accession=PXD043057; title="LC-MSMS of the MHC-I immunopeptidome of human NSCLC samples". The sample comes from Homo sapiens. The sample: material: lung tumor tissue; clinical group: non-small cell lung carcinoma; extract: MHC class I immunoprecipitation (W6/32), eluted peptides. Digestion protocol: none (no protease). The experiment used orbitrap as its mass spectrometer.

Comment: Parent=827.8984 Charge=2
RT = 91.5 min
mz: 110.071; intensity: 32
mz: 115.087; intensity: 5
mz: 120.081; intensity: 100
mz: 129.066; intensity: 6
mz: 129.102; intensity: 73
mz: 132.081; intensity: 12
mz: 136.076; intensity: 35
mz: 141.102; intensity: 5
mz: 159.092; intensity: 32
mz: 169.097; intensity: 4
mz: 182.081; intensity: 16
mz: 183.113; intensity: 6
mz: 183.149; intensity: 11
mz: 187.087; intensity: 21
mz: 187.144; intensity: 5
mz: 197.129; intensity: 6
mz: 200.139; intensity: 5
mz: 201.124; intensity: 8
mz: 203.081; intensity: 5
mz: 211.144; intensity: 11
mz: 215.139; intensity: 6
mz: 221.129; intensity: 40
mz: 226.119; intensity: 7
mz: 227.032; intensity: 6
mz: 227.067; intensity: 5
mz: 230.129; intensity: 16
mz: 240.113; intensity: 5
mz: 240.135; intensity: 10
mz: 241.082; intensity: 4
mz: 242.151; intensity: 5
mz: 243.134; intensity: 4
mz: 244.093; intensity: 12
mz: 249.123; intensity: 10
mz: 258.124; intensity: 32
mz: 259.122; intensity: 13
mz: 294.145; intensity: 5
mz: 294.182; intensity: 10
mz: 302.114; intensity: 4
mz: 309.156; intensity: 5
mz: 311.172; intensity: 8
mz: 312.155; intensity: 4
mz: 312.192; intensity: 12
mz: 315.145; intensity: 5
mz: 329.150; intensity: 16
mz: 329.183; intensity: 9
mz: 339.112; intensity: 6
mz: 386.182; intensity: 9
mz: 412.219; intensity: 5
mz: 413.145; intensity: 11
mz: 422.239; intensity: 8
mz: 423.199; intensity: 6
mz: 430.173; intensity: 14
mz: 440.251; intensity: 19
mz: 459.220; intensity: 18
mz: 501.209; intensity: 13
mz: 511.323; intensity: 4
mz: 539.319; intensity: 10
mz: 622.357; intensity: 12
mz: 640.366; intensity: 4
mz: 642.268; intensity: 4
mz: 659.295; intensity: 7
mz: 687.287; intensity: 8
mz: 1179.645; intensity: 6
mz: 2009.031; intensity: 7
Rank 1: AWQDWPLTQVTFY
Match probability: 0.99
Next best: none in contention
Mods: none
Monoisotopic mass: 1653.7827 Da
Precursor mass error: -0.3 ppm
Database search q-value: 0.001
Species: Homo sapiens
Explained peaks:
120.081 immonium F
136.076 immonium Y
159.092 immonium W
182.081 y1
230.129 a2
240.113 b2-H2O
258.124 b2
294.182 internal PLT-H2O
311.172 internal TQV-H2O
312.192 internal PLT
329.150 y2
329.183 internal TQV
386.182 b3
430.173 internal WQD
440.251 internal PLTQ
501.209 b4
539.319 internal PLTQV
640.366 internal PLTQVT
659.295 a5
687.287 b5